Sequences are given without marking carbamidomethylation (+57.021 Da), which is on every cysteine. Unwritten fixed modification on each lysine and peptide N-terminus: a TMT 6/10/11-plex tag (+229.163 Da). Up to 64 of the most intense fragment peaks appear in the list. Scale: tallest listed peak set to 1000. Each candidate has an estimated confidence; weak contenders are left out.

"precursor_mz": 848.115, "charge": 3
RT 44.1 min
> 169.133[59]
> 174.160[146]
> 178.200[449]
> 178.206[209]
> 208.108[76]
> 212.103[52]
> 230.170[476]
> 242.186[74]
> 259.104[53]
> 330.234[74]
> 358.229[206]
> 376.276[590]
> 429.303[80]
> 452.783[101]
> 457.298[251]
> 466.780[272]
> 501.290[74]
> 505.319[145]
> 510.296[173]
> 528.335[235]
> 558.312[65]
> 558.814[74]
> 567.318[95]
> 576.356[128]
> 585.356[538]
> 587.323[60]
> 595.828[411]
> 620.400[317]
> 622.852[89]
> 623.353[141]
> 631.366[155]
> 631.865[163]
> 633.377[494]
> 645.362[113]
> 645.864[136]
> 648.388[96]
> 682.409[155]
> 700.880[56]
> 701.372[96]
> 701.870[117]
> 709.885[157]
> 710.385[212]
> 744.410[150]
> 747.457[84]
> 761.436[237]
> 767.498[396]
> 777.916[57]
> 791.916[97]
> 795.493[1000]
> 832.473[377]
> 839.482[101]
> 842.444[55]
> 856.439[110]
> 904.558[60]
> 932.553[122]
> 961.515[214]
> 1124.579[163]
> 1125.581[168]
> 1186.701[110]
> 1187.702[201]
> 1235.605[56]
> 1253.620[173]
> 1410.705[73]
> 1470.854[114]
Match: QVAGPLHSNGVEYEAQGAEK
Est. probability: 99%
Elemental formula: C105[13C]8H178N28[15N]2O36; Calculated mass: 2541.3229 Da; Share of listed intensity explained: 73%; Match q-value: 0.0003; Protein match: Sodium-coupled neutral amino acid transporter 4 (Slc38a4, Q8R1S9); Taxon: Mus musculus; Observed mass: 2541.323 Da; Order taken from the database: none
Interpreted peaks:
376.276 → y1
505.319 → y2
576.356 → y3
633.377 → y4
761.436 → y5
832.473 → y6
961.515 → y7
1124.579 → y8
1253.620 → y9
358.229 → b1
457.298 → b2
528.335 → b3
585.356 → b4
682.409 → b5
795.493 → b6
932.553 → b7
466.780 → b7 2+
510.296 → b8 2+
567.318 → b9 2+
595.828 → b10 2+
645.362 → b11 2+
709.885 → b12 2+
744.410 → y5-NH3
1235.605 → y9-H2O
501.290 → b8-H2O 2+
558.312 → b9-H2O 2+
700.880 → b12-H2O 2+
701.372 → b12-NH3 2+
330.234 → a1
429.303 → a2
767.498 → a6
904.558 → a7
842.444 → prec-NH3 3+
259.104 → int(SNG)
230.170 → whole tag
558.814 → b9-H2O 2+ 13C
645.864 → b11 2+ 13C
701.870 → b12-NH3 2+ 13C
710.385 → b12 2+ 13C
1125.581 → y8 13C

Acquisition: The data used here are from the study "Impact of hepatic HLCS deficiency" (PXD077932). Derived from Mus musculus. Sample conditions: run type: fraction series; material: liver; genotype: Hlcs floxed; time: 24 h fasted; tmt mix: eGFP-injected control and iCre-injected Hlcs liver knockout; fraction: 16. The proteins were cleaved with trypsin. Spectra from Orbitrap Fusion Lumos, fragmentation method HCD.